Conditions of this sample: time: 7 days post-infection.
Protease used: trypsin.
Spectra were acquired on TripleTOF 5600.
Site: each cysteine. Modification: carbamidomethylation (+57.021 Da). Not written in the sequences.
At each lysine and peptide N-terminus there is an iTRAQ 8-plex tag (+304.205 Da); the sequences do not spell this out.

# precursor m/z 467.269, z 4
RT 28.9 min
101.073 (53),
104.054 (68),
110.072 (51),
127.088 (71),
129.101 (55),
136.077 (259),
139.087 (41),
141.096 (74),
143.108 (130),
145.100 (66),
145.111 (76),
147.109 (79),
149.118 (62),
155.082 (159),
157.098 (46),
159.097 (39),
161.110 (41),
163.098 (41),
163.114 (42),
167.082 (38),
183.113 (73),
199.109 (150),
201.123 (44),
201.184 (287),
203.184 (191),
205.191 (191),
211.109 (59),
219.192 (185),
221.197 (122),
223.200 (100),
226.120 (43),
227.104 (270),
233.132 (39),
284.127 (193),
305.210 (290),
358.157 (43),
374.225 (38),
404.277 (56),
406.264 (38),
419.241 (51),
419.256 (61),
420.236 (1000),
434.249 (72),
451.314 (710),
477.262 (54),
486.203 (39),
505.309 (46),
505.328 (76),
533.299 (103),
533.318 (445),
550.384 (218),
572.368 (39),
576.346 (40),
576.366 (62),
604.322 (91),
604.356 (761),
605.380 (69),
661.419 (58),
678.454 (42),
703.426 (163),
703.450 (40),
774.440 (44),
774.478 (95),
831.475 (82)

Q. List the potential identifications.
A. {"DLAVAGPEMQVK": 0.99}

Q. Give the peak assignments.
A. y1 +K at 451.314, y2 +V at 550.384, b1 +D at 420.236, b2 +L at 533.318, b3 +A at 604.356, b4 +V at 703.426, b6 +AG at 831.475, y3-17 at 661.419, a2 at 505.328, a3 at 576.366, internal GP at 155.082, imm M at 104.054, cleaved tag at 305.210

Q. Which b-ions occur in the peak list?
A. b1, b2, b3, b4 and b6.

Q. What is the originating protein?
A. Major vault protein (MVP, A0ABI7ZBV4), residues 809 to 820 (shared; other genes: 1).